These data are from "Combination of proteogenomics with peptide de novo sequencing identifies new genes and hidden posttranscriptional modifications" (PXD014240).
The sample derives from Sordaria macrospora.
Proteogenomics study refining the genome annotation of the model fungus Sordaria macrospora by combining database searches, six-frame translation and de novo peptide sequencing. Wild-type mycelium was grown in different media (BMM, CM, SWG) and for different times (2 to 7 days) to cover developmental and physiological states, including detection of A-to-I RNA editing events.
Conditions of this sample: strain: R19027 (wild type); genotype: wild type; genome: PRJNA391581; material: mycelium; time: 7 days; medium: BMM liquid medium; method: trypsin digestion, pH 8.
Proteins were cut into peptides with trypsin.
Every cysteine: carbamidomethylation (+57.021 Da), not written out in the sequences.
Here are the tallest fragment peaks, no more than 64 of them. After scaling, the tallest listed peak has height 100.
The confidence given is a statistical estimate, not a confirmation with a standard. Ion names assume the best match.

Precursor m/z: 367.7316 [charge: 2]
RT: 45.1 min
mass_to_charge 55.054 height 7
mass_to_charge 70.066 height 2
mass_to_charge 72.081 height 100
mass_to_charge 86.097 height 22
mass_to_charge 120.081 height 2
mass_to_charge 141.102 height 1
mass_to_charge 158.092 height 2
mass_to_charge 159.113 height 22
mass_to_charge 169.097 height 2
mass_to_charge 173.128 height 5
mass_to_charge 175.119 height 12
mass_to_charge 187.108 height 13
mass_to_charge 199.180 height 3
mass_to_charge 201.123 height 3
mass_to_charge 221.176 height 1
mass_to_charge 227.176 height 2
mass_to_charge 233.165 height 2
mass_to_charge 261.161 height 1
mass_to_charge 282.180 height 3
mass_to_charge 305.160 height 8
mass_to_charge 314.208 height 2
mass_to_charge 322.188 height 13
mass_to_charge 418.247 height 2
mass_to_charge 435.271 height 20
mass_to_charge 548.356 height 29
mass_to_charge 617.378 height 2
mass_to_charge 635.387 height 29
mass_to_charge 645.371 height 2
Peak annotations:
70.066,immonium P
86.097,immonium L/I
169.097,y2-H2O+
187.108,y2+
282.180,y3-H2O+
314.208,b6-H2O++
322.188,b3+
435.271,b4+
548.356,b5+
Interpretation: LAHLLPA
Probability: 65%
Could also be: IAHILPA (prob. 10%); IAHLLPA (prob. 10%)
The I/L forms fit the peaks equally well.